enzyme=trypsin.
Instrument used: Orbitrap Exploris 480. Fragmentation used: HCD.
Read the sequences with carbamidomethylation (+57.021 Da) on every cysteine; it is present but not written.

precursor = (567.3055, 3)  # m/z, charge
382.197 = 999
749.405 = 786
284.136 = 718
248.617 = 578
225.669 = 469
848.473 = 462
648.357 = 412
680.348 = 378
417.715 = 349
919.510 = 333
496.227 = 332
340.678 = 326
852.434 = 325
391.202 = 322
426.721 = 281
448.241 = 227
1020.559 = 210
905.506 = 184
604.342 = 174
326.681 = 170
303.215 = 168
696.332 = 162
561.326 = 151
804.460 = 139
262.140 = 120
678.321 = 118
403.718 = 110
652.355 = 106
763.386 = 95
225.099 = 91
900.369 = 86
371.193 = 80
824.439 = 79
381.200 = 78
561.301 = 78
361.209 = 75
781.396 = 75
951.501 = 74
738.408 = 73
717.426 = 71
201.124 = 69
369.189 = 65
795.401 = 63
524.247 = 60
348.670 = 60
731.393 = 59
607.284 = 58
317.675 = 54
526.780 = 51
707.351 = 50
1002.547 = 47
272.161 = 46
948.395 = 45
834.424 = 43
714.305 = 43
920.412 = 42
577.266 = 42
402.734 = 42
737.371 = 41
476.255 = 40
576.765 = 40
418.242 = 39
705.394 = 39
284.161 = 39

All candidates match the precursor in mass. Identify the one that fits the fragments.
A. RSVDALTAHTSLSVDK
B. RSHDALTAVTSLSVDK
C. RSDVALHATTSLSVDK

Best fit: B
The matched b and y ions number 9 for A, 22 for B and 9 for C.

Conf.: 99%
Identified fragments:
int. VT: 201.124
int. SH: 225.099
b4++: 248.617
y2: 262.140
y5-H2O++: 272.161
b5++: 284.136
b6++: 340.678
y3: 361.209
b3: 381.200
b7-H2O++: 382.197
b7++: 391.202
b8-H2O++: 417.715
b8++: 426.721
y4: 448.241
b9++: 476.255
b4: 496.227
b10++: 526.780
precursor-H2O+++: 561.301
y5: 561.326
y6: 648.357
a6: 652.355
b6: 680.348
y7-H2O: 731.393
y7: 749.405
b7-H2O: 763.386
b7: 781.396
a8: 824.439
b8-H2O: 834.424
y8: 848.473
b8: 852.434
y9: 919.510
b9: 951.501
y10-H2O: 1002.547
y10: 1020.559